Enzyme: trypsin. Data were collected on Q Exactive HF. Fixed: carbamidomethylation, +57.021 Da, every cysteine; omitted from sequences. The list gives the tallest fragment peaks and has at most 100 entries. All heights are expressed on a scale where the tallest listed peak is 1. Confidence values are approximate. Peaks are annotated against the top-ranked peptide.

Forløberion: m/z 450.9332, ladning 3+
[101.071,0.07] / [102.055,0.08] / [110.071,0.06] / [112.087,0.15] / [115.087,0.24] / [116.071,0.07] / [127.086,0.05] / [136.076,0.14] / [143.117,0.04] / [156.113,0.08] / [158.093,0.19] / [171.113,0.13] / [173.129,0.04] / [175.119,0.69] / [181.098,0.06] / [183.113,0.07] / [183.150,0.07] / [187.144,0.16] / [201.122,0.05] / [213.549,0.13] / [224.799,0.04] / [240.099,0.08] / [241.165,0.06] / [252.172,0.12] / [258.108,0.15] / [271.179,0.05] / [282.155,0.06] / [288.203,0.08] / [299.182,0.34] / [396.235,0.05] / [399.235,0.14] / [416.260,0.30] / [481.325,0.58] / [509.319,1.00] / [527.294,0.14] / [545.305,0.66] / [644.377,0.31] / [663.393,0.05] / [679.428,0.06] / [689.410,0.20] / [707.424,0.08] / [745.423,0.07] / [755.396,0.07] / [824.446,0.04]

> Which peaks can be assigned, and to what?
101.071 = imm. Q | 102.055 = imm. E | 112.087 = imm. R-NH3 | 115.087 = a2+ | 158.093 = y1-NH3+ | 173.129 = TV-CO internal | 175.119 = y1+ | 183.113 = TV-H2O internal | 201.122 = TV internal | 240.099 = EQ-H2O internal | 258.108 = EQ internal | 271.179 = y2-NH3+ | 282.155 = b3-NH3+ | 288.203 = y2+ | 299.182 = b3+ | 396.235 = b4+ | 399.235 = y3-NH3+ | 416.260 = y3+ | 481.325 = a5+ | 509.319 = b5+ | 527.294 = y4-H2O+ | 545.305 = y4+ | 644.377 = y5+ | 679.428 = a7+ | 689.410 = b7-H2O+ | 707.424 = b7+ | 745.423 = y6+

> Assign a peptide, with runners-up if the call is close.
AARPLPTVEQIR (0.99)

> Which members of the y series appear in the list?
y1, y2, y3, y4, y5 and y6.

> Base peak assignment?
For m/z 509.319, the assignment is b5+: the first 5 residues (AARPL), charge 1+.